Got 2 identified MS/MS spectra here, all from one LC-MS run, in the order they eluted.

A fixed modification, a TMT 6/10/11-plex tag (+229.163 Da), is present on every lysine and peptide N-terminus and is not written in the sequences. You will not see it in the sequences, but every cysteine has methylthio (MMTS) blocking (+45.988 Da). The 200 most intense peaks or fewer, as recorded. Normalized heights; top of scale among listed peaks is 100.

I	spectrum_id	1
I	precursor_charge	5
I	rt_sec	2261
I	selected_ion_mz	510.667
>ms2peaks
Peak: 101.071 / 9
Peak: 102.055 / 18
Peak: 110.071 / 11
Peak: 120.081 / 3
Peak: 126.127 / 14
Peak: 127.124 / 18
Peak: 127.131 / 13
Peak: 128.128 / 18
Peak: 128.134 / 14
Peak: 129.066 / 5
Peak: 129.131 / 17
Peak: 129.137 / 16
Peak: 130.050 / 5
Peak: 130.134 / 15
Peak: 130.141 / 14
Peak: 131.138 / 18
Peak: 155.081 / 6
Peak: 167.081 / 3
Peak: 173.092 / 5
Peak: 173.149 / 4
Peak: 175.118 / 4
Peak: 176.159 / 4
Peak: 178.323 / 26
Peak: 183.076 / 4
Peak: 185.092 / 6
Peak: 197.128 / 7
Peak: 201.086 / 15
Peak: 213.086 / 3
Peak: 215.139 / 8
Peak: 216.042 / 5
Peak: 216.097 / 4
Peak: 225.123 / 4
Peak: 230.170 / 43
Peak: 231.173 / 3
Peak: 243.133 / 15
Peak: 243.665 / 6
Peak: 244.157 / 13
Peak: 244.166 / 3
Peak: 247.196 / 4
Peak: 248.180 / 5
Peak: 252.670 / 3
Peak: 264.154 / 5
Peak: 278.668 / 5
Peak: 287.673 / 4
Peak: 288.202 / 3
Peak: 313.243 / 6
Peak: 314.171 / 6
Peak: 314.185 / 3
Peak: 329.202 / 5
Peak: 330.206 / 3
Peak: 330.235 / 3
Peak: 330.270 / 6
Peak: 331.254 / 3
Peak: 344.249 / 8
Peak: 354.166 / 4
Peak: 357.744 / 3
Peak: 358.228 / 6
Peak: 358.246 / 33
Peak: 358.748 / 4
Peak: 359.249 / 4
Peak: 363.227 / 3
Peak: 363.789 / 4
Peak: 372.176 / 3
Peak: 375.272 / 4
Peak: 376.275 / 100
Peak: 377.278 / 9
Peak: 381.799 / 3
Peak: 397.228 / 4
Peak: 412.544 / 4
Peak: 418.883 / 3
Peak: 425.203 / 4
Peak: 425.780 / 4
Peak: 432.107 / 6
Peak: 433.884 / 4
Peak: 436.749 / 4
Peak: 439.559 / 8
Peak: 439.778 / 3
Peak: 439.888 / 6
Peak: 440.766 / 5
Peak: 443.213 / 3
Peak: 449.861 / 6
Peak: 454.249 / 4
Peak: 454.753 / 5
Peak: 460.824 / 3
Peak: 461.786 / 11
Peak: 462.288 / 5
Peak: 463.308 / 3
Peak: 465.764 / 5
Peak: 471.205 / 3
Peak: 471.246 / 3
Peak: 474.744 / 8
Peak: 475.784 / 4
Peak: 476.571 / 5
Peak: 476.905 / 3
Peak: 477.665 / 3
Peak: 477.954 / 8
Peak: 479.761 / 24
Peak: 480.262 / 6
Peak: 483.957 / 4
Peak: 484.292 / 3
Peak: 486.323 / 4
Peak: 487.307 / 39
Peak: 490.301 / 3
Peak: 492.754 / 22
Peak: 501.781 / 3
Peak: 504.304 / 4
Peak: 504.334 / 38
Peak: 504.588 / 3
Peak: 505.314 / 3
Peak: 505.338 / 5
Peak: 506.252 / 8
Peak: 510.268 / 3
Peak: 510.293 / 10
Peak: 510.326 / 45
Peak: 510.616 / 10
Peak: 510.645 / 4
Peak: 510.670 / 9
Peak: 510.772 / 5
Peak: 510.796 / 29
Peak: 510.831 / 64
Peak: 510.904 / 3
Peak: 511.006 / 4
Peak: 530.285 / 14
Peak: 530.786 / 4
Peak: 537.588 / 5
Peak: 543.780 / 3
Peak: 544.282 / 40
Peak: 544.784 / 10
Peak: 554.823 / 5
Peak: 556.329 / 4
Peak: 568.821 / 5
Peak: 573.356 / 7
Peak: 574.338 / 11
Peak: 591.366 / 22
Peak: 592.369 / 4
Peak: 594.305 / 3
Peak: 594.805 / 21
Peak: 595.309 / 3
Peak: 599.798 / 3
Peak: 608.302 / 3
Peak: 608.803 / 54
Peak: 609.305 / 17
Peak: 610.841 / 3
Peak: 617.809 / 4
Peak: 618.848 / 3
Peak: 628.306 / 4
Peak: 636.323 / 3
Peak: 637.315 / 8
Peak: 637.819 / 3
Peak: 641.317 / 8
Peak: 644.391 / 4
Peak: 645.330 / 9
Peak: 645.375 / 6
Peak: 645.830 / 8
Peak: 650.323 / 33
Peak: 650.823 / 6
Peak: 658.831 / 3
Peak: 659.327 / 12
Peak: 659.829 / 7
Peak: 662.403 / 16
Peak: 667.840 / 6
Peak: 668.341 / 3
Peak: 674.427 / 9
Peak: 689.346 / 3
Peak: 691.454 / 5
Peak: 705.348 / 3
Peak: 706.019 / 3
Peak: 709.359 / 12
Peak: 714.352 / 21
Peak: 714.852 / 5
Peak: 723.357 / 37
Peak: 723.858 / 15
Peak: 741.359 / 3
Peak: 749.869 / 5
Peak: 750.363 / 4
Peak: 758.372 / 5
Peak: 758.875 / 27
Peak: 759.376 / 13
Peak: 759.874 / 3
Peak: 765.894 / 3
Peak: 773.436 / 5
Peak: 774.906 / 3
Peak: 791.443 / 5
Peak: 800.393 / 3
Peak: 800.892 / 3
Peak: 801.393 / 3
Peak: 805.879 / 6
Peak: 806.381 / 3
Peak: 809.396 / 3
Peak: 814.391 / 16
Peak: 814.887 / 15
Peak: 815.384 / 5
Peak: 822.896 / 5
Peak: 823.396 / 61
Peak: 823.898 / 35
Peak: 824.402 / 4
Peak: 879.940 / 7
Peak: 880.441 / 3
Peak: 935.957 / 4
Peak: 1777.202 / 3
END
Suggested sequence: QKY[+79.9663]EETQAELEASQK, probability 99%
Mods: phosphorylation on Y3; Backbone bonds with an ion: 14 of 14
Fragment ions: 101.07 imm(Q), 102.06 imm(E), 126.13 tag reporter, 127.12 tag reporter, 127.13 tag reporter, 128.13 tag reporter, 128.13 tag reporter, 129.13 tag reporter, 129.14 tag reporter, 130.13 tag reporter, 130.14 tag reporter, 131.14 tag reporter, 173.09 int. AE-CO, 183.08 int. AE-H2O, 201.09 int. AE, 215.14 int. EL-CO, 216.04 imm(Y(ph)), 216.10 int. SQ, 225.12 int. EL-H2O, 230.17 cleaved tag, 231.17 cleaved tag M+1, 243.13 int. EL, 244.16 y2-NH3²⁺, 252.67 y2²⁺, 287.67 y3-NH3²⁺, 314.17 int. AEL, 330.24 a1, 354.17 int. ELE-H2O, 358.23 b1, 358.25 b2²⁺, 358.75 b2²⁺ M+1, 359.25 b2²⁺ M+2, 372.18 int. ELE, 376.28 y1, 377.28 y1 M+1, 443.21 int. AELE, 471.25 b3-NH3²⁺, 479.76 b3²⁺, 480.26 b3²⁺ M+1, 486.32 y2-H2O, 487.31 y2-NH3, 504.33 y2, 505.34 y2 M+1, 510.67 prec⁵⁺, 544.28 b4²⁺, 544.78 b4²⁺ M+1, 573.36 y3-H2O, 574.34 y3-NH3, 591.37 y3, 592.37 y3 M+1, 599.80 b5-H2O²⁺, 608.80 b5²⁺, 609.31 b5²⁺ M+1, 644.39 y4-H2O, 645.38 y4-NH3, 650.32 b6-H2O²⁺, 650.82 b6-H2O²⁺ M+1, 659.33 b6²⁺, 659.83 b6²⁺ M+1, 662.40 y4, 714.35 b7-H2O²⁺, 714.85 b7-H2O²⁺ M+1, 723.36 b7²⁺, 723.86 b7²⁺ M+1, 749.87 b8-H2O²⁺, 758.88 b8²⁺, 759.38 b8²⁺ M+1, 759.87 b8²⁺ M+2, 773.44 y5-H2O, 791.44 y5, 814.39 b9-H2O²⁺, 814.89 b9-H2O²⁺ M+1, 815.38 b9-H2O²⁺ M+2, 823.40 b9²⁺, 823.90 b9²⁺ M+1, 824.40 b9²⁺ M+2, 879.94 b10²⁺, 880.44 b10²⁺ M+1

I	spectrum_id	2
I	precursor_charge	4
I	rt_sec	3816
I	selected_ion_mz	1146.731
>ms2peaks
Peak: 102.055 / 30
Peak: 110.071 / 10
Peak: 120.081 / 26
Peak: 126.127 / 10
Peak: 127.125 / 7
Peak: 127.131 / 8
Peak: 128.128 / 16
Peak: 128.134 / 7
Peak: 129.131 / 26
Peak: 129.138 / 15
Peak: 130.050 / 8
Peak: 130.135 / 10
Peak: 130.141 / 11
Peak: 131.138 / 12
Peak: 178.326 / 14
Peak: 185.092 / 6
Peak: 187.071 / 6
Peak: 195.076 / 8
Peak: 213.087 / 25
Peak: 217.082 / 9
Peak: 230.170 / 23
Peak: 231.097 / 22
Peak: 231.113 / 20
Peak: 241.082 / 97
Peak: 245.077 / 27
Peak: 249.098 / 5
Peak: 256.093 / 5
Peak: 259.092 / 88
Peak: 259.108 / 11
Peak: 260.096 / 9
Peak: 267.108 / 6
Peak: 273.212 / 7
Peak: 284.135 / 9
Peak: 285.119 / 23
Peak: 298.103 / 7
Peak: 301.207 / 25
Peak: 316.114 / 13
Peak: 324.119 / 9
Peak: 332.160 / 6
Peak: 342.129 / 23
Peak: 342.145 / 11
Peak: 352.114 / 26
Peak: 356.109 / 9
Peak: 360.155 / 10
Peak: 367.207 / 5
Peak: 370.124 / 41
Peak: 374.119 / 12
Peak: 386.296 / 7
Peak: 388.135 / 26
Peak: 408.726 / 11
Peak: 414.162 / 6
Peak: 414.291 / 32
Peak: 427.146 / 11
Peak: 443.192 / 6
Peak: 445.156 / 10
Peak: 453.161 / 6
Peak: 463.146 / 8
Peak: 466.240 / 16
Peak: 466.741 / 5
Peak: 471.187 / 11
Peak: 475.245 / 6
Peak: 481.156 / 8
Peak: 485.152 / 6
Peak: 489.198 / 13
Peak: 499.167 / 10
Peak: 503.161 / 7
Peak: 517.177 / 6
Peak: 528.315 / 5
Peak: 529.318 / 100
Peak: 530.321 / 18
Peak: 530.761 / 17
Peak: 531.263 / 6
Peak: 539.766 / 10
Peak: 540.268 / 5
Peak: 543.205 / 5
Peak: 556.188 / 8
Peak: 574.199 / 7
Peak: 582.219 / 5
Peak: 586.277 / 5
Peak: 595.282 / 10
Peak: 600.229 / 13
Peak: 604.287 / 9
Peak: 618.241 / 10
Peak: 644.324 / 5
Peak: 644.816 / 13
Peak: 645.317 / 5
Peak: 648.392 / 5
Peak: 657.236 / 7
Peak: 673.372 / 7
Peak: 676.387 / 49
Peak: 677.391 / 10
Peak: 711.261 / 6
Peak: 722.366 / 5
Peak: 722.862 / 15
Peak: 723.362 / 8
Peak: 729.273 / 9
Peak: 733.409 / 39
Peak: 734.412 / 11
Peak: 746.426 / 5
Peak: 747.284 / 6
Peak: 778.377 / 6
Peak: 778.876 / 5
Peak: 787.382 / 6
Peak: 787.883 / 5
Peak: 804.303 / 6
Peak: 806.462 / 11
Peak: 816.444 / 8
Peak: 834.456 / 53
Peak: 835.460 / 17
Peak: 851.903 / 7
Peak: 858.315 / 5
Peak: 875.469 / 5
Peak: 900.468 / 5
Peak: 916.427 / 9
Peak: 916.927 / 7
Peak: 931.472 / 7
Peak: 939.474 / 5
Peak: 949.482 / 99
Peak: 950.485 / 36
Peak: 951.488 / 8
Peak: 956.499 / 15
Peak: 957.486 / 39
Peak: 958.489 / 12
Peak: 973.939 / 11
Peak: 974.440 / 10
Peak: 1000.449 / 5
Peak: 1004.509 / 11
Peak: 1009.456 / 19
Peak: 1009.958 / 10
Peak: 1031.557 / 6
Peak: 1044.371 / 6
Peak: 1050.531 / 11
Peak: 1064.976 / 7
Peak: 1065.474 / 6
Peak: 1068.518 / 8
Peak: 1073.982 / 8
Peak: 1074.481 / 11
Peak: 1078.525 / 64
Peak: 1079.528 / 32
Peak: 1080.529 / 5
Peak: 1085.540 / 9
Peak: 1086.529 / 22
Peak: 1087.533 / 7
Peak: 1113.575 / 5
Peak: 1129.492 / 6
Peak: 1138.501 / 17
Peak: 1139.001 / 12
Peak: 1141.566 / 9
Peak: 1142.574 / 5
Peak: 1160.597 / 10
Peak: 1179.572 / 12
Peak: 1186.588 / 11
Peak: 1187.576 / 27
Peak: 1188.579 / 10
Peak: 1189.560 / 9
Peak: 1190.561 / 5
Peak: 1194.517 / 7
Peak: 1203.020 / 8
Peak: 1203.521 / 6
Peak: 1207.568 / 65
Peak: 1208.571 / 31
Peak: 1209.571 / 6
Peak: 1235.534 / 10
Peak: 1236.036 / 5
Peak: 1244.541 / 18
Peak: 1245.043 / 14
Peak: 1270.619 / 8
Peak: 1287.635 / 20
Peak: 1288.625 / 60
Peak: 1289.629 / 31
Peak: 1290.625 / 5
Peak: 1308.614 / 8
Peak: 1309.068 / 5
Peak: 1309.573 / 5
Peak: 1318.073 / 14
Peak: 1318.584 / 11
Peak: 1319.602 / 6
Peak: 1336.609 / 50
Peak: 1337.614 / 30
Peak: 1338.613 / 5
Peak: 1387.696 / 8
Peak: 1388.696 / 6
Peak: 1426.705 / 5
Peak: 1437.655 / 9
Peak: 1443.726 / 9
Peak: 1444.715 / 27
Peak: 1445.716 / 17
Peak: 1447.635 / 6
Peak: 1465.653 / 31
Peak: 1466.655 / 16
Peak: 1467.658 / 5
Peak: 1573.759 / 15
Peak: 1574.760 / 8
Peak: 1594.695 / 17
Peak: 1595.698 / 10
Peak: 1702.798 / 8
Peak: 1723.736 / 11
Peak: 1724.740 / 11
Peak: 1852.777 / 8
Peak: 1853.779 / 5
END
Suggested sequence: AIDFGTDEEEEEEEFT[+79.9663]EEEADEEEGVTTEGKEEHQ, probability 99%
Mods: phosphorylation on T16; Backbone bonds with an ion: 20 of 34
Fragment ions: 102.06 imm(E), 110.07 imm(H), 120.08 imm(F), 126.13 tag reporter, 127.13 tag reporter, 127.13 tag reporter, 128.13 tag reporter, 128.13 tag reporter, 129.13 tag reporter, 129.14 tag reporter, 130.14 tag reporter, 130.14 tag reporter, 131.14 tag reporter, 230.17 cleaved tag, 267.11 y2-NH3, 273.21 a1, 284.14 y2, 298.10 int. EAD-H2O, 301.21 b1, 316.11 int. EAD, 356.11 int. DEE-H2O, 370.12 int. EEE-H2O, 374.12 int. DEE, 386.30 a2, 388.14 int. EEE, 414.29 b2, 445.16 int. EEAD, 503.16 int. DEEE, 517.18 int. EEEE, 529.32 b3, 530.32 b3 M+1, 644.32 y9²⁺, 648.39 a4, 673.37 int. EGKE, 676.39 b4, 677.39 b4 M+1, 722.37 y11²⁺, 733.41 b5, 734.41 b5 M+1, 778.38 y12-NH3²⁺, 778.88 y12-NH3²⁺ M+1, 806.46 a6, 816.44 b6-H2O, 834.46 b6, 835.46 b6 M+1, 931.47 b7-H2O, 939.47 y6-NH3, 949.48 b7, 950.49 b7 M+1, 951.49 b7 M+2, 956.50 y6, 1000.45 y16-NH3²⁺, 1050.53 a8, 1064.98 y17-NH3²⁺, 1065.47 y17-NH3²⁺ M+1, 1068.52 y7-NH3, 1078.53 b8, 1079.53 b8 M+1, 1080.53 b8 M+2, 1085.54 y7, 1129.49 y18-NH3²⁺, 1179.57 a9, 1186.59 y8, 1189.56 b9-H2O, 1190.56 b9-H2O M+1, 1207.57 b9, 1208.57 b9 M+1, 1209.57 b9 M+2, 1270.62 y9-NH3, 1287.64 y9, 1308.61 a10, 1336.61 b10, 1337.61 b10 M+1, 1338.61 b10 M+2, 1426.71 y11-NH3, 1437.66 a11, 1443.73 y11, 1447.64 b11-H2O, 1465.65 b11, 1466.66 b11 M+1, 1467.66 b11 M+2, 1594.70 b12, 1595.70 b12 M+1, 1723.74 b13, 1724.74 b13 M+1, 1852.78 b14, 1853.78 b14 M+1

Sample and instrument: This sample is of Mus musculus origin. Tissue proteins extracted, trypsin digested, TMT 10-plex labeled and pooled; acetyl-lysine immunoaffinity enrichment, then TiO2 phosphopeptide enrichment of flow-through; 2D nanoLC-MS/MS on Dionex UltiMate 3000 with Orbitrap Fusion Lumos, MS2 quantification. Experimental condition: strain: C57BL/6J; material: quadriceps muscle; extract: TiO2 phosphopeptide enrichment (acetyl-lysine flow-through); sex: female; mixed groups: young, aged, aged + Corylin, pooled reference. For digestion, trypsin was used. The measurements were made on Orbitrap Fusion Lumos.